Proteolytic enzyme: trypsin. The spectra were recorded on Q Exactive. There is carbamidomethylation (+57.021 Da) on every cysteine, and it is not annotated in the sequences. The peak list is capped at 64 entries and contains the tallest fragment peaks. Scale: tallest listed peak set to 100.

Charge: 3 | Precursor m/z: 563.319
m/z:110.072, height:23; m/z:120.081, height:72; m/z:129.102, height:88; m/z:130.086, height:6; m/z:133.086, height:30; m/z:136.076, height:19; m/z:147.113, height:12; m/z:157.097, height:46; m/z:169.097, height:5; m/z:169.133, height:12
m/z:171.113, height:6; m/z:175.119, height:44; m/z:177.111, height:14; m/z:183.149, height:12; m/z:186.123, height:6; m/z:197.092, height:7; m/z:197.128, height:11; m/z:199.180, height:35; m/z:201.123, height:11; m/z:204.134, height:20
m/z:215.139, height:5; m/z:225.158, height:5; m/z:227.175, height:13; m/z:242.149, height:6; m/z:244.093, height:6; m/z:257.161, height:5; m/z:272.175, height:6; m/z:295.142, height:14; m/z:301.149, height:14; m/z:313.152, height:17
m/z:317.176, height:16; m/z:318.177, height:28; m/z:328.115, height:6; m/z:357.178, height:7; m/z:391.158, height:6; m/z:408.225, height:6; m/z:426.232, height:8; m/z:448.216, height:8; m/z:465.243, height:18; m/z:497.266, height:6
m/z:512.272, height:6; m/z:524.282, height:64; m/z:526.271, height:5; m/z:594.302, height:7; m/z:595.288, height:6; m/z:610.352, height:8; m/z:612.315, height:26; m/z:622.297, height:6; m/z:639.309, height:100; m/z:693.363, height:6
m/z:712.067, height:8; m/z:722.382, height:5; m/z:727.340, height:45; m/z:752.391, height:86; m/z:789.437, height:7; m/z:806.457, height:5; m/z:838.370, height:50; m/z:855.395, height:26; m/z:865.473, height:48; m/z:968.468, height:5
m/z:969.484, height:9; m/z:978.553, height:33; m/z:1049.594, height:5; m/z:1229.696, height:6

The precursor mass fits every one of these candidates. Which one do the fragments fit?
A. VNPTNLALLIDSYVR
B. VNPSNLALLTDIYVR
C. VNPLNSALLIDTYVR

The answer is VNPTNLALLIDSYVR, option A.

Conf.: 99%
Peak labels: immonium Y (136.076) | y1 (175.119) | a2 (186.123) | b2-NH3 (197.092) | y2-NH3 (257.161) | internal NPT-H2O (295.142) | internal NPT (313.152) | internal PTNL (426.232) | y4 (524.282) | b5 (526.271) | internal PTNLAL (610.352) | y5 (639.309) | b7-NH3 (693.363) | y6 (752.391) | y7 (865.473) | y8 (978.553) | y9 (1049.594)